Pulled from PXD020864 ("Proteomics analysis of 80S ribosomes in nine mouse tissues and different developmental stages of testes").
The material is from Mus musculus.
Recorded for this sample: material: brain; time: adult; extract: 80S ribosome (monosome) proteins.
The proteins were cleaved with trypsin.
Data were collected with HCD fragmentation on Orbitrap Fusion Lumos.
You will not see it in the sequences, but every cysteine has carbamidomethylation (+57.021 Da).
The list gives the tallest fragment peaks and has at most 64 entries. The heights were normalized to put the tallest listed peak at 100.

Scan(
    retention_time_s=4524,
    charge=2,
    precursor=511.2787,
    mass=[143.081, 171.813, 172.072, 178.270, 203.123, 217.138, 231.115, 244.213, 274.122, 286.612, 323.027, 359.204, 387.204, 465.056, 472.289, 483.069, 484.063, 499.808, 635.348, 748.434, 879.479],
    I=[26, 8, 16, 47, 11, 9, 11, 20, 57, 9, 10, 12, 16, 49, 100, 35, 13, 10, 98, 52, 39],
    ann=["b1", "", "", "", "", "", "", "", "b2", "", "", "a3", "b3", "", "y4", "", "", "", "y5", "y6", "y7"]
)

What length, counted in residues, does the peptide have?
8 residues in total.

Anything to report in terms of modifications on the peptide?
Yes (carbamylation on the N-terminus).

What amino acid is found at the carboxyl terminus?
Residue: leucine or isoleucine (L/I).

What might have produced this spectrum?
1. [+43.0058]-VMLYPSRI - probable

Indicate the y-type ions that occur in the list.
y4, y5, y6 and y7.

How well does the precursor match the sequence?
The error is +0.2 ppm, given a calculated m/z of 511.2786.